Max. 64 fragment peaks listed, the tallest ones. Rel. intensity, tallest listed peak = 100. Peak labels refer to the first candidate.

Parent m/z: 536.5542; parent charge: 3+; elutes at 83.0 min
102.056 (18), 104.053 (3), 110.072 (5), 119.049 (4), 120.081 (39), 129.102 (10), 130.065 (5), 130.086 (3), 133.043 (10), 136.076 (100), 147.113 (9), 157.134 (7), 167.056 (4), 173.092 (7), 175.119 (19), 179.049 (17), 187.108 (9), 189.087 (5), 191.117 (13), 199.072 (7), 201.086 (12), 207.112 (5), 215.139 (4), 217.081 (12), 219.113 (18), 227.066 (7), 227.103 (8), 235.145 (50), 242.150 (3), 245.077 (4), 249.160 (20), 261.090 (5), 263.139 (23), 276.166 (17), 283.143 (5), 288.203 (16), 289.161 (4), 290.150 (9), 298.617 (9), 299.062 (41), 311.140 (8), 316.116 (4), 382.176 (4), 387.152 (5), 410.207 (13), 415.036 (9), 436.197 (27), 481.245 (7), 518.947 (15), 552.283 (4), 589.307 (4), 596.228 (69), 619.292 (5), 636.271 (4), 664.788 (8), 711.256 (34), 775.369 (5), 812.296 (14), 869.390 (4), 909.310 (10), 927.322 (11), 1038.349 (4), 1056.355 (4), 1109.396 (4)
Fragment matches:
102.056 → immonium E
120.081 → immonium F
133.043 → immonium C(cam)
136.076 → immonium Y
173.092 → internal AE-CO
175.119 → y1
189.087 → internal DT-CO
191.117 → internal FA-CO
199.072 → internal DT-H2O
201.086 → internal AE
217.081 → internal DT
219.113 → internal FA
227.066 → internal ED-H2O
235.145 → a2
245.077 → internal ED
263.139 → b2
276.166 → y2
283.143 → internal YF-CO
290.150 → internal FAA
298.617 → y4++
311.140 → internal YF
316.116 → internal AED
382.176 → internal YFA
387.152 → internal AAED
410.207 → b3
436.197 → y3
481.245 → b4
552.283 → b5
596.228 → y4
711.256 → y5
812.296 → y6
909.310 → y7-H2O
927.322 → y7
1109.396 → y9-H2O
Match: VYFAAEDTDC[+57.0215]C[+57.0215]TR (99%)
Formula: C66H98N18O25S2
Cleavages seen: 11 of 12
Observed mass: 1606.641 Da
Order not shown by the fragments: V1-Y2

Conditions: Organism of origin: Homo sapiens. Conditions of this sample: material: colorectal tissue, microdissected cells (FFPE); clinical group: adenoma. Enzyme: trypsin. Fragmentation used: HCD.